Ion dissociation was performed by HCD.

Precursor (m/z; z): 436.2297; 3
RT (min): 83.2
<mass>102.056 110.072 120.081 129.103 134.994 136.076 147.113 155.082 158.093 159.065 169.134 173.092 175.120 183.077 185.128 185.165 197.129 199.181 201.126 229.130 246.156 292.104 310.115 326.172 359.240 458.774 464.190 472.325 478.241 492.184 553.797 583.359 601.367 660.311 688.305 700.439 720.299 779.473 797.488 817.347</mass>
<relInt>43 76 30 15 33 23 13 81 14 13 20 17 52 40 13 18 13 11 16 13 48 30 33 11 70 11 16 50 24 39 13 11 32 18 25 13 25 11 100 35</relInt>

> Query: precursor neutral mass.
1305.667 Da, the result of (m/z minus 1.00728) times 3.

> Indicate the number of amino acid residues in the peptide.
Length: 12 residues.

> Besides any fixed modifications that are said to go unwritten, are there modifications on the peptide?
No.

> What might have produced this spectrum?
EAGDHPVELLAR (0.99)

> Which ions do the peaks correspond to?
797.488 -> y7; 110.072 -> imm. H; 359.240 -> y3; 175.120 -> y1; 472.325 -> y4; 246.156 -> y2; 102.056 -> a1; 183.077 -> b2-H2O; 492.184 -> b5-H2O; 817.347 -> b8-H2O; 310.115 -> GDH internal; 601.367 -> y5; 688.305 -> b7-H2O; 169.134 -> PV-CO internal; 173.092 -> a2; 158.093 -> y1-NH3; 185.128 -> LA internal; 700.439 -> y6; 553.797 -> y10++; 229.130 -> y2-NH3; 197.129 -> PV internal; 458.774 -> y8-H2O++; 779.473 -> y7-H2O; 583.359 -> y5-H2O; 326.172 -> PVE internal

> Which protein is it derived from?
SPARC (SPARC, P09486), residues 207 to 218.

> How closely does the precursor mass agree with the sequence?
Calculated m/z: 436.2298; error: -0.3 ppm.